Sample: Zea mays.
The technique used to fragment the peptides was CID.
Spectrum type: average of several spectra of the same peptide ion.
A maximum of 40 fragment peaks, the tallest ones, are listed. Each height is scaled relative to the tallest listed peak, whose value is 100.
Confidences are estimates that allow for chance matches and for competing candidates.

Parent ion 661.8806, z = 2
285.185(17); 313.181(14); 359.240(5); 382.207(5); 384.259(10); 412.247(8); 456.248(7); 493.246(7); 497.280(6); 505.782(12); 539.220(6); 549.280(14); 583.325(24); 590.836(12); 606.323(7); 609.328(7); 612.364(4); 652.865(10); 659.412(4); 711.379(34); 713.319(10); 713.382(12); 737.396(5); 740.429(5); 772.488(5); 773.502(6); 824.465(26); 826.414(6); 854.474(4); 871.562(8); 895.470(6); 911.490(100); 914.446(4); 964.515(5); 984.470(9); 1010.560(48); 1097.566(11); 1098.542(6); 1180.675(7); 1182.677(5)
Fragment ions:
| m/z | ion |
|---|---|
| 359.240 | y3 |
| 583.325 | y5 |
| 711.379 | y6 |
| 824.465 | y7 |
| 911.490 | y8 |
| 456.248 | y8^2 |
| 1010.560 | y9 |
| 505.782 | y9^2 |
| 1180.675 | y11 |
| 590.836 | y11^2 |
| 313.181 | b4 |
| 412.247 | b5 |
| 612.364 | b7 |
| 740.429 | b8 |
| 964.515 | b10 |
| 497.280 | y9-17^2 |
| 285.185 | a4 |
| 384.259 | a5 |
| 652.865 | prec-18^2 |
Interpretation: AAGLVSLQSHLAR 0.99
Chemical formula: C57H99N19O17
Bonds covered: 7 of 12
Residues whose order the peaks leave open: G3-L4, S9-H10, L11-R13